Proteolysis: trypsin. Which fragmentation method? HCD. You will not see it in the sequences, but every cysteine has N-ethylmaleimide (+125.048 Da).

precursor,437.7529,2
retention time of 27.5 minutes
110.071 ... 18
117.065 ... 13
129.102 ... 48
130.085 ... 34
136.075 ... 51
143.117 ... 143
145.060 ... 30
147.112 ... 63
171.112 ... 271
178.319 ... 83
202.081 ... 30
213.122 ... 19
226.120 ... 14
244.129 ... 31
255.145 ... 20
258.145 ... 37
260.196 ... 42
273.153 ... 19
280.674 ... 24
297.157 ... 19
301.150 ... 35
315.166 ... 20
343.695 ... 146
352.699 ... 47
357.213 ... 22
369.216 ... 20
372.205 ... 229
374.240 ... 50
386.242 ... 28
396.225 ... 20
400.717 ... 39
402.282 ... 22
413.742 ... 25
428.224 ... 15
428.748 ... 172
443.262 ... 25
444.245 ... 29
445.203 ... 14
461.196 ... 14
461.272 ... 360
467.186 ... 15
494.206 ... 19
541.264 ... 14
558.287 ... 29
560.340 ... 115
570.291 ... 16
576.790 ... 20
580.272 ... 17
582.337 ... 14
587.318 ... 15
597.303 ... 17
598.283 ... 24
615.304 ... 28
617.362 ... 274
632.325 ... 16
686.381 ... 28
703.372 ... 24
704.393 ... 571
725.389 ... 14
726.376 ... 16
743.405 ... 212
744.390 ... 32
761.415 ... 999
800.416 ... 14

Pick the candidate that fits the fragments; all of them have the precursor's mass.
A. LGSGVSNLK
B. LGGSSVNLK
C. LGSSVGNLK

The answer is A, LGSGVSNLK. The b and y ion matches total 14 for A, 11 for B and 11 for C.

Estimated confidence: very strong
Fragment annotation:
mz,ion
117.07,int(GS-CO)
129.10,y(1)-H2O
130.09,y(1)-NH3
143.12,a(2)
145.06,int(GS)
147.11,y(1)
171.11,b(2)
202.08,int(SN)
226.12,int(SGV-H2O)
244.13,int(SGV)
258.15,b(3)
260.20,y(2)
280.67,y(5)++
297.16,b(4)-H2O
301.15,int(VSN)
315.17,b(4)
343.70,y(7)-H2O++
352.70,y(7)++
357.21,y(3)-NH3
372.21,y(8)-H2O++
374.24,y(3)
396.23,b(5)-H2O
428.75,parent-H2O++
443.26,y(4)-H2O
444.25,y(4)-NH3
461.27,y(4)
560.34,y(5)
587.32,a(7)
597.30,b(7)-H2O
598.28,b(7)-NH3
615.30,b(7)
617.36,y(6)
686.38,y(7)-H2O
704.39,y(7)
743.41,y(8)-H2O
744.39,y(8)-NH3
761.42,y(8)